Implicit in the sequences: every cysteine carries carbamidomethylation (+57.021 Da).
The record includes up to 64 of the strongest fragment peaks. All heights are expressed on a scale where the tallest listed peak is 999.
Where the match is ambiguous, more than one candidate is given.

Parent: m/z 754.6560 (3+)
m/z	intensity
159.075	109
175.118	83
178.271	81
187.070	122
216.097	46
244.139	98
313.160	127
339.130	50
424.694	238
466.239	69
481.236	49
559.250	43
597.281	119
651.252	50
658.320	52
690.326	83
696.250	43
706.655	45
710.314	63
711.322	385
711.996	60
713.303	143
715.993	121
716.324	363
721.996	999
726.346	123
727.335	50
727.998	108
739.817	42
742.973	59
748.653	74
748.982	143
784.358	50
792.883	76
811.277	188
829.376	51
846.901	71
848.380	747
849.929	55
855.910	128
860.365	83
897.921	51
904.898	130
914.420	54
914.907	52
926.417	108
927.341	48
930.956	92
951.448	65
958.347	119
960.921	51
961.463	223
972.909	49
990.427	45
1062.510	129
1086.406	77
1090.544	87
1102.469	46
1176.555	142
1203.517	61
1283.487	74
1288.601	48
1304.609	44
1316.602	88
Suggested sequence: RSS(+79.97)GPMDFQNTIHNMQYR - 0.85; else RS(+79.97)SGPMDFQNTIHNMQYR - 0.15
The peaks do not settle the modification site.
Modifications: phosphorylation on S3 | Chemical formula: C91H141N30O32PS2 | Error: -2.0 ppm | Bonds covered: 13 of 17
Identified fragments (top candidate): y1 175.118 | y3 466.239 | y4 597.281 | y5 711.322 | y6 848.380 | y6²⁺ 424.694 | y7 961.463 | y7²⁺ 481.236 | y8 1062.510 | y9 1176.555 | y10 1304.609 | y11²⁺ 726.346 | y15²⁺ 926.417 | b2 244.139 | b6 696.250 | b7 811.277 | b8 958.347 | b9 1086.406 | b11²⁺ 651.252 | y16-H3PO4²⁺ 960.921 | b3-H3PO4 313.160 | b7-H3PO4 713.303 | b8-H3PO4 860.365 | b10-H3PO4 1102.469 | b11-H3PO4 1203.517 | b11-H2O 1283.487 | b12-H3PO4 1316.602 | b13-H3PO4²⁺ 727.335 | b14-H3PO4²⁺ 784.358 | precursor-H3PO4³⁺ 721.996 | precursor-H2O³⁺ 748.653 | precursor-NH3³⁺ 748.982 | internal-NT 216.097

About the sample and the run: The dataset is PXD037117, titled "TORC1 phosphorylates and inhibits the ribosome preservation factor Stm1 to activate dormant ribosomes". Organisms in this study: Saccharomyces cerevisiae and Homo sapiens. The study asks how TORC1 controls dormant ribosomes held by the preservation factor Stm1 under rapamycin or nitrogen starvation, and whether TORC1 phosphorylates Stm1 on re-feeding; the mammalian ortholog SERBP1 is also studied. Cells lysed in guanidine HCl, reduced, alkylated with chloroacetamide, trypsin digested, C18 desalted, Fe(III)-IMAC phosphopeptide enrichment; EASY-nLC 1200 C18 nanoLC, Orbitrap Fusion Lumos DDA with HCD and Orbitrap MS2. Sample conditions: extract: phosphopeptides (Fe(III)-IMAC enrichment). The mass spectrometer was Orbitrap Fusion Lumos.